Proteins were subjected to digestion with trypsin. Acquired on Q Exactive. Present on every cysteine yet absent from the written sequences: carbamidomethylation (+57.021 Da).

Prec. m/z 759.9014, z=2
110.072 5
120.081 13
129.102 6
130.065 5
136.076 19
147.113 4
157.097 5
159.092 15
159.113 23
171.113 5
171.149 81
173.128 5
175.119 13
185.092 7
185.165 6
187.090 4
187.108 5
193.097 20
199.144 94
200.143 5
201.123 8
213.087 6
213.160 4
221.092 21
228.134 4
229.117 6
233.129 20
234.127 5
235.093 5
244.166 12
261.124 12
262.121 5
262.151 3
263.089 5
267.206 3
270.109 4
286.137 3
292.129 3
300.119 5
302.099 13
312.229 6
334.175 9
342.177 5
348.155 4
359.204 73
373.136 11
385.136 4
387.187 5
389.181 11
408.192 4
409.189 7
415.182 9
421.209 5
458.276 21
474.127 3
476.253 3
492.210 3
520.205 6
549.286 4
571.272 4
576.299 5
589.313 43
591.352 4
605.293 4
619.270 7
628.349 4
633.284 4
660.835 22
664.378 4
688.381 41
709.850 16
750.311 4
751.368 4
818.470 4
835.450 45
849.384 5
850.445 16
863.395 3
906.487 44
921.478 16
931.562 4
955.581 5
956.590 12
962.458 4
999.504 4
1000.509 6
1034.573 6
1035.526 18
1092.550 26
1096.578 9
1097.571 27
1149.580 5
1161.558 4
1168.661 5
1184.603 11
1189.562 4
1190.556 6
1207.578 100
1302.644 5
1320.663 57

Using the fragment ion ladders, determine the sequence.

The 2+ precursor ion, m/z 759.9014, has neutral mass 1517.788 Da.

y-ion ladder, read starting at the C-terminus, from H2O plus a proton (19.018):
y1 175.119: +156.101 = R
y2 262.151: +87.032 = S
y3 359.204: +97.053 = P
y4 458.276: +99.072 = V
y5 589.313: +131.037 = M
y6 688.381: +99.068 = V
y7 835.450: +147.069 = F
y8 906.487: +71.037 = A
y9 1035.526: +129.039 = E
y10 1092.550: +57.024 = G
y11 1207.578: +115.028 = D
y12 1320.663: +113.085 = L/I
MH+ - last y ion: 198.13 = a gap consistent with V + V

b ions: N-terminus first, starting mass one proton (1.007):
b2 199.144: +198.137 = a gap consistent with V + V
b3 312.229: +113.085 = L/I

Partial sequence: [198.137 Da]LDGEAFVMVPSR. Each L may be isoleucine.

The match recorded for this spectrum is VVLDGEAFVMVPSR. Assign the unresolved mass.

198.137 Da is VV, whose residues add up to 198.137.
Calculated mass 1517.791 Da; observed 1517.788 Da.

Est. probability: 99%
Identified fragments: y1 at 175.119, y2 at 262.151, y3 at 359.204, y4 at 458.276, y5 at 589.313, y6 at 688.381, y7 at 835.450, y8 at 906.487, y9 at 1035.526, y10 at 1092.550, y11 at 1207.578, y12 at 1320.663, y12 2+ at 660.835, b2 at 199.144, b3 at 312.229, y3-NH3 at 342.177, y11-H2O at 1189.562, y11-NH3 at 1190.556, y12-H2O at 1302.644, a2 at 171.149, internal-PS-CO at 157.097, internal-PS at 185.092, internal-VL-CO at 185.165, internal-LD-CO at 201.123, internal-VL at 213.160, internal-LD at 229.117, internal-LDG at 286.137, internal-DGE at 302.099, internal-EAF at 348.155, internal-DGEA at 373.136, internal-LDGE at 415.182, immonium F at 120.081